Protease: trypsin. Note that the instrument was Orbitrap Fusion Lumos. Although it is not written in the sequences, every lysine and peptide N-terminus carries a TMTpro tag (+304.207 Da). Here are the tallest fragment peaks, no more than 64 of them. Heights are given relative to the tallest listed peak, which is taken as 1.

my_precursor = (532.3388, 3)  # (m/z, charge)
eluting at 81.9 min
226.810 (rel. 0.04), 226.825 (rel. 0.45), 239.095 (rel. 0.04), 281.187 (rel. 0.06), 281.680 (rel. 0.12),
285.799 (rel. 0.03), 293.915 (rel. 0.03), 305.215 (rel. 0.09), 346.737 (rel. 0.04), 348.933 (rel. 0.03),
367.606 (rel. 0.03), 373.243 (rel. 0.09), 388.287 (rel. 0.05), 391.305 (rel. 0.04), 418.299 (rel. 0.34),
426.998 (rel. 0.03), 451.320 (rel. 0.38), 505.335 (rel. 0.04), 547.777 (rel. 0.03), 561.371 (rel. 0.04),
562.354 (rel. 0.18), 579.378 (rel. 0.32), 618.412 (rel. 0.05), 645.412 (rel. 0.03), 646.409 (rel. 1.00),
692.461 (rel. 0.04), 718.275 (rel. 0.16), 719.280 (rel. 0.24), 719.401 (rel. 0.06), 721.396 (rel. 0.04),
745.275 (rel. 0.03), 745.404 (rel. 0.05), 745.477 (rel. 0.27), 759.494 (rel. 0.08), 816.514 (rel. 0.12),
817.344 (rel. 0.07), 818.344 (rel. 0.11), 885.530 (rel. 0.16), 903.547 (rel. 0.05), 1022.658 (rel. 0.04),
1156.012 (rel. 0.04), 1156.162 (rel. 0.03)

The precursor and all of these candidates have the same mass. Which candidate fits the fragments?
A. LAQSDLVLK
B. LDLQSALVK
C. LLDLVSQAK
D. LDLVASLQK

D

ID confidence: 99%
What each peak is: {"451.320": "y1+", "579.378": "y2+", "692.461": "y3+", "346.737": "y3++", "418.299": "b1+", "646.409": "b3+", "745.477": "b4+", "816.514": "b5+", "903.547": "b6+", "561.371": "y2-H2O+", "562.354": "y2-NH3+", "281.680": "y2-NH3++", "885.530": "b6-H2O+", "505.335": "a2+", "618.412": "a3+", "305.215": "whole tag"}